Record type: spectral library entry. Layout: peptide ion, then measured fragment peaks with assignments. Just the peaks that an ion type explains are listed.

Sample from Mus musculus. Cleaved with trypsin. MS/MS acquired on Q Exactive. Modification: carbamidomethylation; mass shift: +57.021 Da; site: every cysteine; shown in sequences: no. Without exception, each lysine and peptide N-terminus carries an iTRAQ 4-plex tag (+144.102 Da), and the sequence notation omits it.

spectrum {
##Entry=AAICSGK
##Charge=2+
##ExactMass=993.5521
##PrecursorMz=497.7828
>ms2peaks
[595.301,100] <y4>
[287.184,75] <b2>
[435.270,61] <y3>
[216.147,46] <b1>
[145.109,45] <intact tag>
[348.237,45] <y2>
[779.423,40] <y6>
[400.269,34] <b3>
[708.386,33] <y5>
[188.152,31] <a1>
[291.215,28] <y1>
[372.273,27] <a3>
[259.189,14] <a2>
[578.274,8] <y4-NH3>
[577.290,6] <y4-H2O>
[560.302,6] <b4>
[532.305,5] <a4>
[417.259,4] <y3-H2O>
[133.043,4] <immonium C(cam)>
[488.780,2] <precursor-H2O++>
[647.333,2] <b5>
[629.323,1] <b5-H2O>
}
Confidence: 99%

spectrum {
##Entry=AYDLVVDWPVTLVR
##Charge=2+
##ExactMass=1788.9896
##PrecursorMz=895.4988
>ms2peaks
[494.237,100] <b3>
[870.520,75] <y7>
[607.321,33] <b4>
[175.119,16] <y1>
[216.146,16] <b1>
[684.441,15] <y6>
[145.108,15] <intact tag>
[1084.615,14] <y9>
[706.390,12] <b5>
[188.151,10] <a1>
[985.547,10] <y8>
[1183.684,10] <y10>
[1296.767,9] <y11>
[920.486,7] <b7>
[379.210,7] <b2>
[298.176,7] <internal PVT>
[579.327,7] <a4>
[853.497,6] <y7-NH3>
[411.259,6] <internal PVTL>
[280.165,5] <internal PVT-H2O>
[159.092,5] <immonium W>
[667.415,4] <y6-NH3>
[197.128,4] <internal PV>
[169.134,4] <internal PV-CO>
[510.329,4] <internal PVTLV>
[852.511,4] <y7-H2O>
[1411.795,4] <y12>
[257.161,3] <y2-NH3>
[136.076,3] <immonium Y>
}
Confidence: 99%

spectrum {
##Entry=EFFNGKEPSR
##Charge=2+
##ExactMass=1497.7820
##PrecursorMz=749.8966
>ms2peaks
[274.152,100] <b1>
[359.203,100] <y3>
[145.109,98] <intact tag>
[175.119,70] <y1>
[246.157,65] <a1>
[1225.641,52] <y9>
[931.506,49] <y7>
[459.268,30] <internal GKE>
[421.219,28] <b2>
[817.463,28] <y6>
[1078.575,25] <y8>
[573.313,20] <internal NGKE>
[591.336,16] <internal FNGK>
[444.269,16] <internal NGK>
[540.293,16] <a3>
[120.080,15] <immonium F>
[393.225,15] <a2>
[158.092,14] <y1-NH3>
[342.177,14] <y3-NH3>
[741.388,13] <precursor-NH3++>
[914.484,12] <y7-NH3>
}
Confidence: 99%

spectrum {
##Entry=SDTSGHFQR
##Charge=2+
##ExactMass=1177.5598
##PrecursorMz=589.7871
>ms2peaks
[175.119,100] <y1>
[110.071,50] <immonium H>
[145.108,48] <intact tag>
[832.408,27] <y7>
[101.071,21] <immonium Q>
[158.092,20] <y1-NH3>
[232.141,12] <b1>
[947.438,10] <y8>
[592.272,10] <b5>
[303.178,9] <y2>
}
Confidence: 99%